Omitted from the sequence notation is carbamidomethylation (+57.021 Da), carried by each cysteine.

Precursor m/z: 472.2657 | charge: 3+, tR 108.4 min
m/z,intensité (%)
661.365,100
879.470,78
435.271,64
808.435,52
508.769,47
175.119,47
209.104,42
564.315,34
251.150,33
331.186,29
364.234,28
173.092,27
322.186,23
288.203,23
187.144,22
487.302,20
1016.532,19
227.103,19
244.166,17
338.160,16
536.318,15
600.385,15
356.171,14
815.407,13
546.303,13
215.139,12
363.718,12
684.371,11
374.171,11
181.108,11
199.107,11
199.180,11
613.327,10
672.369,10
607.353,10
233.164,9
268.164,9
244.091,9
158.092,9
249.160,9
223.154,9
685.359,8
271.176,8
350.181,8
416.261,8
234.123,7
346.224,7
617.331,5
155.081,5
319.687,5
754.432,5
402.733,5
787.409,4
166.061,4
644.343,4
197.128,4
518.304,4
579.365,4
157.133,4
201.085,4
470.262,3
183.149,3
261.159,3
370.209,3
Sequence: ATLLHAFPEFIR, 0.99
Formula: C68H103N17O16 | Monoisotopic mass: 1413.7769 Da | Share of listed intensity explained: 78% | Backbone bonds with an ion: 9 of 11 | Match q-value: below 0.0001 | From protein: Uncharacterized protein (SPO1046, Q5LUK8) | Order taken from the database: A1-T2
Fragment matches: 155.081 (b2-H2O+), 158.092 (y1-NH3+), 173.092 (b2+), 175.119 (y1+), 181.108 (internal-HA-CO), 187.144 (internal-TL-CO), 197.128 (internal-TL-H2O), 199.107 (internal-PE-CO), 209.104 (internal-HA), 215.139 (internal-TL), 223.154 (internal-LH-CO), 227.103 (internal-PE), 233.164 (internal-FI-CO), 251.150 (internal-LH), 261.159 (internal-FI), 268.164 (b3-H2O+), 271.176 (y2-NH3+), 288.203 (y2+), 322.186 (internal-LHA), 331.186 (y5++), 356.171 (internal-HAF), 364.234 (internal-LLH), 374.171 (internal-FPE), 435.271 (y3+), 508.769 (y8++), 518.304 (b5-H2O+), 536.318 (b5+), 546.303 (y4-H2O+), 564.315 (y4+), 579.365 (a6+), 607.353 (b6+), 644.343 (y5-NH3+), 661.365 (y5+), 808.435 (y6+), 879.470 (y7+), 1016.532 (y8+)

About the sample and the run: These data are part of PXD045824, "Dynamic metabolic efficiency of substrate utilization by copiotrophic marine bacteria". The study's record names Alteromonas macleodii and Ruegeria pomeroyi DSS-3. Experimental condition: strain: DSS-3; material: cells; medium: acetate. Enzymatic digestion was performed using trypsin. Mass spectrometer: Orbitrap Fusion.